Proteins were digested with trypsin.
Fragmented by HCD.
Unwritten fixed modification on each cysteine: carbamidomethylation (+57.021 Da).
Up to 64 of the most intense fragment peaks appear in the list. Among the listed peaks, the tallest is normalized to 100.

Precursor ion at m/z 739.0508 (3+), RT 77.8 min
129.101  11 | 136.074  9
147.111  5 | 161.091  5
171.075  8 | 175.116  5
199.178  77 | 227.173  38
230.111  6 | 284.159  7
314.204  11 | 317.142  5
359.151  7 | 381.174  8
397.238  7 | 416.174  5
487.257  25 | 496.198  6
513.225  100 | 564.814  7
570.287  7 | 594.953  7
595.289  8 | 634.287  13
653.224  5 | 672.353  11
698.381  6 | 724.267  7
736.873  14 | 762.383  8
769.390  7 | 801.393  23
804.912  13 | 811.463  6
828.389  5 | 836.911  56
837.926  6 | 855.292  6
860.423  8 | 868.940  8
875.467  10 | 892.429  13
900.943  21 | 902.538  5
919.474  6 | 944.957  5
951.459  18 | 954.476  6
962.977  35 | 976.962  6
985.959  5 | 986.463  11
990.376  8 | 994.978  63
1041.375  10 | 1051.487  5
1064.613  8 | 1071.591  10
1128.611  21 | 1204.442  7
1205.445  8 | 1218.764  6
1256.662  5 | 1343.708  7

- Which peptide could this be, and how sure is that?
  LLSTQAEESQGPVLKM[Oxidation]PSQR
Estimated probability: 99%

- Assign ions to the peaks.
  y1 = 175.12; y4 = 487.26; y5 = 634.29; y6 = 762.38; y7 = 875.47; y9 = 1071.59; y10 = 1128.61; y10^2 = 564.81; y11 = 1256.66; y12 = 1343.71; y12^2 = 672.35; y13^2 = 736.87; y14^2 = 801.39; y15^2 = 836.91; y16^2 = 900.94; y17^2 = 951.46; y18^2 = 994.98; b2 = 227.17; b3 = 314.20; y10-CH4SO = 1064.61; y14-CH4SO^2 = 769.39; y15-CH4SO^2 = 804.91; y15-NH3^2 = 828.39; y16-CH4SO^2 = 868.94; y16-NH3^2 = 892.43; y18-CH4SO^2 = 962.98; y18-NH3^2 = 986.46; b4-H2O = 397.24; a2 = 199.18; TQ internal = 230.11; STQ internal = 317.14

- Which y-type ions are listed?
  y1, y4, y5, y6, y7, y9, y10, y11, y12, y13, y14, y15, y16, y17 and y18.

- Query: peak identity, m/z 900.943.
  The identity of the m/z 900.943 peak is y16^2: the last 16 residues (QAEESQGPVLKMPSQR), charge 2+.

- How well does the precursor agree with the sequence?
  m/z calculated: 739.0511. Resulting error: -0.4 ppm.

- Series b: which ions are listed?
  b2 and b3.